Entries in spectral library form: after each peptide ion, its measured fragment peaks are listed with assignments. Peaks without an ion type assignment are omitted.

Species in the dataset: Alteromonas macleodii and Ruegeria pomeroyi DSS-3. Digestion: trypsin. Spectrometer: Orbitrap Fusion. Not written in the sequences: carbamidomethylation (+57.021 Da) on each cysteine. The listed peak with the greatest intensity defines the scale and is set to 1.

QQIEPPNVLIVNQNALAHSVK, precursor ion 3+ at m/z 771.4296
212.103(0.35) internal-PN
239.114(0.32) b2-18
240.097(0.75) b2-17
243.133(0.24) internal-IE
257.124(0.31) b2
309.156(0.36) internal-PPN
311.171(0.21) internal-PNV
333.213(0.24) y3
353.181(0.44) b3-17
408.224(0.44) internal-PPNV
470.270(0.43) y4
481.241(0.38) b4-18
521.310(0.35) internal-PPNVL
541.308(0.33) y5
634.393(0.25) internal-PPNVLI
789.388(0.42) b7-18
807.394(0.25) b7
839.473(0.30) y8
888.459(0.32) b8-18
907.517(1.00) y17^2+
1081.574(0.51) y10
1180.646(0.55) y11
1293.720(0.34) y12
1406.825(0.23) y13
How sure: almost certain

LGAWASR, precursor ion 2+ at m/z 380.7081
158.092(0.06) y1-17
159.076(0.02) internal-AS
159.091(0.27) W immonium
171.112(0.43) b2
175.119(0.22) y1
230.128(0.08) internal-AW-28
242.149(0.05) b3
245.124(0.07) y2-17
251.623(0.07) y4-17^2+
258.123(0.09) internal-AW
260.137(0.02) y4^2+
262.150(0.09) y2
315.144(0.07) internal-GAW
315.177(0.03) y3-18
316.161(0.07) y3-17
333.187(0.43) y3
386.181(0.03) internal-GAWA
502.241(0.04) y4-17
519.267(0.42) y4
590.303(0.34) y5
629.312(0.02) y6-18
630.301(0.03) y6-17
647.324(1.00) y6
How sure: almost certain

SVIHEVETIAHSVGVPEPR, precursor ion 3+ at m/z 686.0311
159.113(0.30) a2
175.119(0.58) y1
187.108(0.24) b2
255.145(0.18) y2-17
272.172(1.00) y2
498.266(0.31) y4
566.291(0.18) b5
654.353(0.47) y6
753.429(0.29) y7
840.457(0.55) y8
1048.558(0.18) y10
How sure: almost certain

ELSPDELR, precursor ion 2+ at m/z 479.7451
158.091(0.23) y1-17
175.119(1.00) y1
215.138(0.68) a2
243.133(0.19) b2
288.202(0.34) y2
315.166(0.77) y5^2+
417.245(0.31) y3
532.271(0.43) y4
629.324(0.76) y5
716.355(0.60) y6
How sure: almost certain

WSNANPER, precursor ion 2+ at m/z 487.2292
158.093(0.15) y1-17
159.092(0.62) W immonium
175.119(1.00) y1
401.218(0.13) y3
586.294(0.18) y5
700.330(0.16) y6
787.369(0.51) y7
How sure: almost certain

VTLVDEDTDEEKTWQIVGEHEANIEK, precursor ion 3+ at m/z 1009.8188
173.128(0.25) a2
183.113(0.36) b2-18
185.164(0.19) internal-LV-28
187.144(0.15) internal-TL-28
201.123(0.33) b2
213.160(0.09) internal-LV
215.138(0.21) internal-TL
245.076(0.10) internal-DE
258.144(0.10) y2-18
276.154(0.11) y2
296.196(1.00) b3-18
314.207(0.28) b3
503.281(0.06) y4
574.319(0.12) y5
703.360(0.10) y6
840.422(0.12) y7
1026.483(0.41) y9
1125.558(0.28) y10
1128.536(0.11) y19^2+
1129.042(0.18) y19^2+ 13C
1238.632(0.15) y11
1239.641(0.15) y11 13C
1250.572(0.11) y21^2+
1251.079(0.20) y21^2+ 13C
1308.094(0.35) y22^2+
1357.616(0.14) y23^2+
1366.693(0.11) y12
1414.161(0.12) y24^2+
1552.777(0.11) y13
1653.818(0.13) y14
How sure: almost certain